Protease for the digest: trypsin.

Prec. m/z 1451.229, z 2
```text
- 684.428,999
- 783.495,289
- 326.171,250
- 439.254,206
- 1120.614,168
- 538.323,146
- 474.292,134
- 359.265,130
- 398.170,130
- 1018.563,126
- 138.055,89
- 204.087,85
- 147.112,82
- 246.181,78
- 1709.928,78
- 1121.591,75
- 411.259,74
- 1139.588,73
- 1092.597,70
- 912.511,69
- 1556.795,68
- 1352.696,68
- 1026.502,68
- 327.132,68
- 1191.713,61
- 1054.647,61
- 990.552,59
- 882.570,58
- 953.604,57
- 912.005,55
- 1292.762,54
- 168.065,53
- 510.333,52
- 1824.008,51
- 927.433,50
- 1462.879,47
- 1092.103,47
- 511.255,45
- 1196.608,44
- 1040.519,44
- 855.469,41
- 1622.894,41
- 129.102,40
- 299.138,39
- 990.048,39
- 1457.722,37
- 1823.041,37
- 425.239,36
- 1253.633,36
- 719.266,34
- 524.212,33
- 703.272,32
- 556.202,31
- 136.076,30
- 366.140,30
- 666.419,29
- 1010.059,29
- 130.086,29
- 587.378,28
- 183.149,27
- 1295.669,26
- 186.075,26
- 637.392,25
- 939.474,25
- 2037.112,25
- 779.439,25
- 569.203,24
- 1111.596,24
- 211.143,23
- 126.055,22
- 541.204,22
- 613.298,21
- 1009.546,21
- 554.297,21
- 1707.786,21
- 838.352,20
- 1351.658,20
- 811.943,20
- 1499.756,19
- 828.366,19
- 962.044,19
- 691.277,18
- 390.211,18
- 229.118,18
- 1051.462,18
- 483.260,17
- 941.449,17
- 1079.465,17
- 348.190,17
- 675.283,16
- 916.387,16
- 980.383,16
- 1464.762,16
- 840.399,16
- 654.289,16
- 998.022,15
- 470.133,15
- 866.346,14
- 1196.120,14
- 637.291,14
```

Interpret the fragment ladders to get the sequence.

A neutral mass of 2900.443 Da follows from the precursor at m/z 1451.229 with charge 2+.

y series from the C-terminal end, starting value H2O + H+ (19.018):
y1 147.112: +128.094 = K
y2 246.181: +99.069 = V
y3 359.265: +113.084 = L/I
y4 474.292: +115.027 = D
y5 587.378: +113.086 = L/I
y6 684.428: +97.050 = P
y7 783.495: +99.067 = V
y8 882.570: +99.075 = V
y9 953.604: +71.034 = A
y10 1054.647: +101.043 = T
y11 1191.713: +137.066 = H
y12 1292.762: +101.049 = T
y14 1462.879: +170.117 = a gap (could be A + V, or G + L/I, in either order)
y15 1622.894: +160.015 = C(+57.02)
y16 1709.928: +87.034 = S
Delta mass, final y ion to intact peptide (MH+): 1191.52 = an unassigned stretch

b series, N-terminal end first, starting from the mass of a proton (1.007):
b2 327.132: +326.125 = perhaps Y + Y
b3 398.170: +71.038 = A
b4 511.255: +113.085 = L/I
b? 719.266: +208.011 = an unassigned stretch
b? 866.346: +147.080 = F
b? 980.383: +114.037 = perhaps N, or G + G
b? 1079.465: +99.082 = V

b 1079.465 plus y 1709.928 differs from the neutral mass plus two protons by 113.07 = L/I

So far the sequence reads <gap 326.125>AL<gap 208.011>F<gap 114.037>VLSC(+57.02)<gap 170.117>THTAVVPLDLVK, with masses in place of the unread parts. Leu and Ile weigh the same, so both are written L.

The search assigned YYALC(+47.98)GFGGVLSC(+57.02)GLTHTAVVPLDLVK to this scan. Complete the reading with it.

326.125 = YY (calculated 326.127)
208.011 = C(+47.98)G (calculated 208.015)
114.037 = GG (calculated 114.043)
170.117 = GL (calculated 170.106)
The peptide's calculated mass is 2900.445 Da.

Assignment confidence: probable, 90%
Fragment assignments: 684.428: y6, 783.495: y7, 326.171: internal PLD, 439.254: internal PLDL, 1120.614: y22^2, 538.323: internal PLDLV, 474.292: y4, 359.265: y3, 398.170: b3, 1018.563: y20^2, 147.112: y1, 246.181: y2, 1709.928: y16, 1092.597: y21^2 M+1, 912.511: y17^2 M+1, 327.132: b2, 1191.713: y11, 1054.647: y10, 990.552: y19^2 M+1, 882.570: y8, 953.604: y9, 912.005: y17^2, 1292.762: y12, 1462.879: y14, 1092.103: y21^2, 511.255: b4, 855.469: y16^2, 1622.894: y15, 129.102: y1-H2O, 299.138: a2, 990.048: y19^2, 1823.041: y17, 425.239: internal VPLD, 719.266: b6, 136.076: imm. Y, 666.419: y6-H2O, 1010.059: y20-NH3^2, 130.086: y1-NH3, 587.378: y5, 183.149: internal PL-CO, 1111.596: y22-H2O^2, 211.143: internal PL, 1009.546: y20-H2O^2, 811.943: y15^2, 691.277: a6, 229.118: internal LD, 1051.462: a10, 483.260: a4, 1079.465: b10, 348.190: internal YAL, 980.383: b9, 866.346: b7, 1196.120: y23^2